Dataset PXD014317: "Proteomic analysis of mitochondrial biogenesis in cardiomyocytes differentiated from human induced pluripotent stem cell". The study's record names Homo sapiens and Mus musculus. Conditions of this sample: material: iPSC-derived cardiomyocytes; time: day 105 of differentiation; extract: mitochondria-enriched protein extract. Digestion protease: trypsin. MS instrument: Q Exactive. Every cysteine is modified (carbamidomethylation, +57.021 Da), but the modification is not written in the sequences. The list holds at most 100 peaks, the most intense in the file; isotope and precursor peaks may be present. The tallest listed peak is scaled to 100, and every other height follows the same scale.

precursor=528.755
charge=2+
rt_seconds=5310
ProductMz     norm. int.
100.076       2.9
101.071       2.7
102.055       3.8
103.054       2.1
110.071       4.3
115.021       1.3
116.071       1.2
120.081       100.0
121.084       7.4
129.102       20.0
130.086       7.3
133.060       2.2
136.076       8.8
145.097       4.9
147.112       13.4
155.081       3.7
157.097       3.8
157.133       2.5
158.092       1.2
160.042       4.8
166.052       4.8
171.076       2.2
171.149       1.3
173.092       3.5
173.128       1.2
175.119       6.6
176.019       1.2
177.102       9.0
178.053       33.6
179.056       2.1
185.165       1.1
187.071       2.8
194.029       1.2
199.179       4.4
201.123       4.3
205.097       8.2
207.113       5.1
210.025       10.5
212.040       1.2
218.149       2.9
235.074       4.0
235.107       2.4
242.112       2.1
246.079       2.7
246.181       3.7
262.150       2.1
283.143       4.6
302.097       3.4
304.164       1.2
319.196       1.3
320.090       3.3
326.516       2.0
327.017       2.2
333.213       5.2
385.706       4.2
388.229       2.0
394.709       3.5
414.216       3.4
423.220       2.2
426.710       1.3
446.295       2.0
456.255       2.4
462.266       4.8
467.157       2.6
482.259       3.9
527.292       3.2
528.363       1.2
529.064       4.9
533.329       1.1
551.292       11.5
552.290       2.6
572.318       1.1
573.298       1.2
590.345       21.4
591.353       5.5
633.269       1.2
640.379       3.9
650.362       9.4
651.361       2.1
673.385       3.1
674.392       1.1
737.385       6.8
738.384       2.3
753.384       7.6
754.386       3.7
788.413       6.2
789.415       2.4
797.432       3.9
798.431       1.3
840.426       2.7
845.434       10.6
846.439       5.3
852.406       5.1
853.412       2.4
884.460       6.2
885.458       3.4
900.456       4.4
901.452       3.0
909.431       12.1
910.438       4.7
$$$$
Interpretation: FGN[Deamidated]M[Oxidation]GSLSVK
Confidence: very strong
Chemical formula: C45H73N11O16S; Intensity explained: 52%; Bond coverage: 9 of 9; Residues the ladder does not order: none
Annotated peaks: y(1) (147.112), y(2) (246.181), y(3) (333.213), y(4) (446.295), y(5) (533.329), y(6) (590.345), y(7) (737.385), y(8) (852.406), y(8)++ (426.710), y(9) (909.431), b(2) (205.097), b(4) (467.157), y(1)-H2O (129.102), y(1)-NH3 (130.086), y(7)-CH4SO (673.385), y(8)-CH4SO (788.413), y(8)-CH4SO++ (394.709), y(9)-CH4SO (845.434), a(2) (177.102), internal SL-CO (173.128), internal SL (201.123), internal GN[Deamidated]M[Oxidation] (320.090), immonium F (120.081), immonium F 13C (121.084), y(6) 13C (591.353), y(7)-CH4SO 13C (674.392), y(7) 13C (738.384), y(8)-CH4SO 13C (789.415), y(9)-CH4SO 13C (846.439), y(8) 13C (853.412), y(9) 13C (910.438)